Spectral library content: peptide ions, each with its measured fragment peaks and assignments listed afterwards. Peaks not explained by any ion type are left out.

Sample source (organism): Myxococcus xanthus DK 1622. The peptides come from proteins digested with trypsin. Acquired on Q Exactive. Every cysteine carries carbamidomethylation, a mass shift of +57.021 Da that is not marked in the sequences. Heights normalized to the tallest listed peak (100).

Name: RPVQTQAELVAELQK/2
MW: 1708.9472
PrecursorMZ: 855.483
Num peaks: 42
129.102 35 y1-H2O
130.086 25 y1-NH3
147.113 42 y1
171.113 4 int VA
173.093 3 int AE-CO
197.130 3 int PV
201.087 20 int AE
213.160 3 int LV
242.150 28 int LQ
257.161 31 y2-H2O
258.145 60 y2-NH3
275.171 49 y2
300.155 16 int VAE
314.172 5 int AEL
388.256 50 y3
391.217 3 b7(2+)
455.740 24 b8(2+)
499.291 4 y4-H2O
503.279 5 b9-H2O(2+)
512.283 71 b9(2+)
517.296 26 y4
553.305 9 b10-NH3(2+)
561.817 64 b10(2+)
588.333 43 y5
597.335 52 b11(2+)
661.860 22 b12(2+)
687.405 10 y6
710.386 5 b6
846.482 26 p-H2O(2+)
846.971 58 p-NH3(2+)
910.469 44 b8
1023.559 49 b9
1094.638 19 a10
1122.623 55 b10
1165.669 5 a11
1193.668 38 b11
1294.706 13 a12
1322.707 100 b12
1407.797 14 a13
1435.794 62 b13
1553.866 5 y14
1563.837 19 b14
Reliability: confident

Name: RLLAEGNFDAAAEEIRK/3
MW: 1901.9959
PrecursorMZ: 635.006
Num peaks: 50
143.081 14 int AA
147.113 17 y1
159.076 13 int EG-CO
172.072 7 int GN
173.092 6 int AE-CO
187.071 5 int EG
201.086 9 int AE
215.138 5 int EI-CO
243.133 13 int EI
258.107 4 int AEG
262.119 4 int NF
263.102 25 int FD
270.192 5 b2
328.689 4 y5-H2O(2+)
334.139 4 int FDA
337.693 4 y5(2+)
373.213 19 y6(2+)
377.715 10 b7(2+)
383.276 23 b3
399.232 3 int EIR
401.164 3 int AAEE
408.732 20 y7(2+)
416.297 21 y3
434.169 5 int GNFD
444.248 11 y8(2+)
451.247 16 b8(2+)
454.315 31 b4
500.247 14 b9-NH3(2+)
501.763 3 y9(2+)
508.765 21 b9(2+)
544.273 5 b10(2+)
545.345 25 y4
575.298 3 y10(2+)
583.358 54 b5
640.378 27 b6
656.371 4 y5-H2O
674.382 54 y5
726.424 10 a7
736.410 4 b7-H2O
745.420 96 y6
754.420 100 b7
816.458 64 y7
887.495 43 y8
901.483 6 b8
999.487 12 b9-NH3
1002.521 37 y9
1016.516 57 b9
1087.563 20 b10
1158.580 4 b11
1159.593 4 b11 13C
Reliability: confident

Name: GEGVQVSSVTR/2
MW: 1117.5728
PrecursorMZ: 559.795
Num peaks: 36
84.045 10 immonium E-H2O
101.071 26 immonium Q
102.055 5 immonium E
112.087 3 immonium R-NH3
129.102 81 int GV-CO
157.097 14 int GV
157.109 3 y1-H2O
158.092 6 y1-NH3
159.077 23 a2
175.119 27 y1
183.113 5 int VT-H2O
187.071 51 b2
200.139 6 int VQ-CO
201.123 4 int VT
226.082 4 b3-H2O
228.134 14 int VQ
244.093 58 b3
259.139 8 y2-NH3
276.166 8 y2
285.156 13 int GVQ
315.166 32 a4
325.150 4 b4-H2O
343.161 11 b4
375.234 6 y3
379.711 16 y7-H2O(2+)
388.717 1 y7(2+)
453.210 2 b5-H2O
462.267 16 y4
549.299 77 y5
550.786 3 p-H2O(2+)
648.368 66 y6
758.412 9 y7-H2O
759.400 18 y7-NH3
776.426 100 y7
875.493 4 y8
932.517 18 y9
Reliability: confident

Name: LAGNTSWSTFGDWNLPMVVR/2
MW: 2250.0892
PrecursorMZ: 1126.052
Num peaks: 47
157.134 5 a2
159.092 8 immonium W
172.072 4 int GN
175.119 24 y1
185.129 10 b2
216.098 7 int NT
242.150 5 b3
243.109 7 int AGN
255.108 5 int GNT-H2O
273.119 9 int GNT
274.187 19 y2
344.156 8 int AGNT
356.194 8 b4
357.154 2 int TSW-H2O
360.152 2 int GNTS
373.253 6 y3
375.169 3 int TSW
429.248 2 a5
439.230 5 b5-H2O
457.239 7 b5
504.299 4 y4
526.261 9 b6-H2O
527.248 7 b6-NH3
544.271 2 b6
584.320 4 y5-NH3
601.349 100 y5
702.355 3 a7
712.345 8 b7-H2O
713.324 9 b7-NH3
714.434 18 y6
730.354 2 b7
799.372 2 b8-H2O
828.477 20 y7
900.416 3 b9-H2O
901.416 3 b9-H2O 13C
1014.554 44 y8
1129.582 12 y9
1186.605 61 y10
1333.675 36 y11
1434.720 36 y12
1504.734 5 y13-NH3
1521.751 74 y13
1537.673 2 b14
1707.834 32 y14
1776.857 3 y15-H2O
1777.839 2 y15-NH3
1794.870 26 y15
Reliability: confident

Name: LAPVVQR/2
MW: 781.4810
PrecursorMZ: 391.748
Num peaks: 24
70.066 78 immonium P
72.082 13 immonium V
84.045 2 immonium Q-NH3
86.097 73 immonium L/I
101.071 4 immonium Q
112.087 2 immonium R-NH3
141.102 2 int AP-CO
157.134 40 a2
158.093 2 y1-NH3
169.097 2 int AP
169.134 49 int PV-CO
175.119 21 y1
185.128 21 b2
197.129 23 int PV
286.151 5 y2-NH3
296.197 2 int PVV
299.687 100 y5(2+)
303.178 10 y2
385.219 2 y3-NH3
402.246 59 y3
501.314 33 y4
581.340 2 y5-NH3
598.367 46 y5
669.406 4 y6
Reliability: confident

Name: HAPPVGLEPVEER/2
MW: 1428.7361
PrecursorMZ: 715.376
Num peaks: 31
110.072 29 immonium H
141.102 3 int AP-CO
158.092 3 y1-NH3
169.097 3 int AP
169.134 7 int PV-CO
175.119 16 y1
181.109 30 a2
195.113 2 int PP
197.129 5 int PV
209.103 61 b2
227.102 1 int EP
254.149 1 int PVG
288.145 2 b3-H2O
294.180 4 int PPV
304.162 11 y2
351.200 1 int PPVG
496.275 2 int PVGLE
562.800 11 y10(2+)
593.332 5 int PPVGLE
602.315 1 y11-H2O(2+)
611.328 100 y11(2+)
629.325 13 y5
706.862 1 p-NH3(2+)
758.365 4 y6
871.442 1 y7
928.473 15 y8
1027.537 6 y9
1124.597 13 y10
1204.607 1 y11-NH3
1221.648 41 y11
1292.673 3 y12
Reliability: confident